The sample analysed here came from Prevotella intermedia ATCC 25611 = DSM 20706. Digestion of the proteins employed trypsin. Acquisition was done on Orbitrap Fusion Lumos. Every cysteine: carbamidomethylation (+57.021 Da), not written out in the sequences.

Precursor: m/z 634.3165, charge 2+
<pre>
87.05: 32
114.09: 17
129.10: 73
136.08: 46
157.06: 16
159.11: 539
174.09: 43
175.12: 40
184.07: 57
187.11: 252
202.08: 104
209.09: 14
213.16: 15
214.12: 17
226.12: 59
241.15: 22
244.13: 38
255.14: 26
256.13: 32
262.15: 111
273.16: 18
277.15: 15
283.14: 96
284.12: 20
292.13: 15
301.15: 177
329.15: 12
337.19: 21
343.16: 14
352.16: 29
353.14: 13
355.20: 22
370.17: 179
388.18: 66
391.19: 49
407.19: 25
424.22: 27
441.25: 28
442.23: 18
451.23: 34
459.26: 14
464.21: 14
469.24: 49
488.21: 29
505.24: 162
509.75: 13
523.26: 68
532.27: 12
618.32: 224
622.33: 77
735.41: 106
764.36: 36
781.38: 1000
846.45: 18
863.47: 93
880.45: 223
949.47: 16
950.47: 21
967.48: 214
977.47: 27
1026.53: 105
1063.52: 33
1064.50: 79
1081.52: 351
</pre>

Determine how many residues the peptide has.
It contains 11 residues.

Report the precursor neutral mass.
1266.618 Da = 2 × (m/z − 1.00728).

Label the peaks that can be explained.
  175.12 y1 +R
  262.15 y2 +S
  391.19 y3 +E
  505.24 y4 +N
  618.32 y5 +L
  781.38 y6 +Y
  880.45 y7 +V
  967.48 y8 +S
  1081.52 y9 +N
  187.11 b2 +SV
  301.15 b3 +N
  388.18 b4 +S
  488.21 y4-NH3
  764.36 y6-NH3
  949.47 y8-H2O
  950.47 y8-NH3
  1063.52 y9-H2O
  1064.50 y9-NH3
  532.27 y9-H2O²⁺
  283.14 b3-H2O
  284.12 b3-NH3
  370.17 b4-H2O
  469.24 b5-H2O
  159.11 a2
  273.16 a3
  174.09 internal-NS-CO
  184.07 internal-NS-H2O
  202.08 internal-NS
  214.12 internal-VN
  277.15 internal-YL
  464.21 internal-NSVY
  87.05 immonium N
  136.08 immonium Y

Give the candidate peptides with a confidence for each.
1) SVNSVYLNESR: 99%

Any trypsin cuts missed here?
No site was missed.

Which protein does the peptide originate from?
SusC/RagA family protein (CTM46_02920, A0A2D3LIW4), residues 524 to 534; it is shared, with other genes numbering 2.

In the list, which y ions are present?
y1, y2, y3, y4, y5, y6, y7, y8 and y9.

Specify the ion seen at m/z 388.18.
m/z 388.18 represents b4, namely the first 4 residues (SVNS), charge 1+.